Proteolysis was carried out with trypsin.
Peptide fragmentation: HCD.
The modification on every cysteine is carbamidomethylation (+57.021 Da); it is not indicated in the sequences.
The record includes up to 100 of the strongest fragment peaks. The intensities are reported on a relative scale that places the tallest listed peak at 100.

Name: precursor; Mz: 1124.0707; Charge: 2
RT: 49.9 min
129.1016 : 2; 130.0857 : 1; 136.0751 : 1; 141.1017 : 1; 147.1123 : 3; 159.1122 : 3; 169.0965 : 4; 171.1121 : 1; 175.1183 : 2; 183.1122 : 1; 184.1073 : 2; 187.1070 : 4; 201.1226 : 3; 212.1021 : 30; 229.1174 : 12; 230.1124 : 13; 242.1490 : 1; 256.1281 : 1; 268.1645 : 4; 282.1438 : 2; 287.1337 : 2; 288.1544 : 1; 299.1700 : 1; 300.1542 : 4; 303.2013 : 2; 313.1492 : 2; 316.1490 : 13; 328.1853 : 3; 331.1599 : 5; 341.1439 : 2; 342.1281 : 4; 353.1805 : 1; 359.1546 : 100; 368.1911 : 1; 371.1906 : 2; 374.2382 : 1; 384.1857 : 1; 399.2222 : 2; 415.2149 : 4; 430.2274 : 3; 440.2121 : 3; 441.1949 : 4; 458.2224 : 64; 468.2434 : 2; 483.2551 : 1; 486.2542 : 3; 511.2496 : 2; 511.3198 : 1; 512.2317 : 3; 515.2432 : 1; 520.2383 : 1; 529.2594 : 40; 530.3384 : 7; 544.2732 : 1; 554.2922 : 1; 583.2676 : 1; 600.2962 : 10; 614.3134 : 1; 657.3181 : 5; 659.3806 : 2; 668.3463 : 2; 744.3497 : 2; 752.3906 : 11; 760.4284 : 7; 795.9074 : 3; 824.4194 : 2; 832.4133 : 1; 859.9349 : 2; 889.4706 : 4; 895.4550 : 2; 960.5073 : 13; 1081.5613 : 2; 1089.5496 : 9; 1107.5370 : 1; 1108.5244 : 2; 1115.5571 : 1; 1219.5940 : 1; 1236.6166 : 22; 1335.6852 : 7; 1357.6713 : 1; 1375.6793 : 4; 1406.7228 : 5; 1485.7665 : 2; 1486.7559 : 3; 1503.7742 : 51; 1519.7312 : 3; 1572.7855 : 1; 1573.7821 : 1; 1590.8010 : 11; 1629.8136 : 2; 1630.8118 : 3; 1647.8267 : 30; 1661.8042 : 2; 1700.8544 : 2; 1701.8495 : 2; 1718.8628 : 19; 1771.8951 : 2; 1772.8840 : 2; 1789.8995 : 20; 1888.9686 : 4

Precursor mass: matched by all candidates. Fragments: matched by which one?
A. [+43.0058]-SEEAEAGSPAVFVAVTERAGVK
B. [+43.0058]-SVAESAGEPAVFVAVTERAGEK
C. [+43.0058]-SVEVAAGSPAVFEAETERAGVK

C, sequence [+43.0058]-SVEVAAGSPAVFEAETERAGVK. How many b and y ions does each candidate match? 6 for A, 4 for B and 31 for C.

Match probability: 0.99
Ion assignments: {"359.15": "b3", "458.22": "b4", "1503.77": "y14", "529.26": "b5", "212.10": "b2-18", "1647.83": "y16", "1236.62": "y11", "1789.90": "y18", "1718.86": "y17", "960.51": "y9", "230.11": "b2", "229.12": "int VE", "752.39": "y14^2", "1590.80": "y15", "600.30": "b6", "1089.55": "y10", "1335.69": "y12", "760.43": "y7", "530.34": "y5", "331.16": "a3", "1406.72": "y13", "657.32": "b7", "300.15": "int EVA", "889.47": "y8", "268.16": "int PAV", "169.10": "int PA", "1888.97": "y19", "1486.76": "y14-17", "430.23": "a4", "328.19": "int VEV", "1630.81": "y16-17", "795.91": "y15^2", "147.11": "y1", "201.12": "int VE-28", "440.21": "b4-18", "895.46": "y18^2", "824.42": "y16^2", "282.14": "int EVA-18", "129.10": "y1-18", "659.38": "y6", "859.93": "y17^2", "1772.88": "y18-17", "511.25": "b5-18", "1701.85": "y17-17", "1485.77": "y14-18", "1629.81": "y16-18", "744.35": "b8", "371.19": "int EVAA", "313.15": "int AGSP", "668.35": "y12^2", "1771.90": "y18-18", "399.22": "int VEVA", "303.20": "y3", "341.14": "b3-18", "287.13": "int AAGS", "1700.85": "y17-18", "1573.78": "y15-17", "1115.56": "prec-17^2", "1572.79": "y15-18", "141.10": "int PA-28", "256.13": "int SPA", "544.27": "int PAVFE", "374.24": "y4", "1219.59": "y11-17", "242.15": "int VAA", "130.09": "y1-17", "299.17": "int VAAG", "171.11": "int VA"}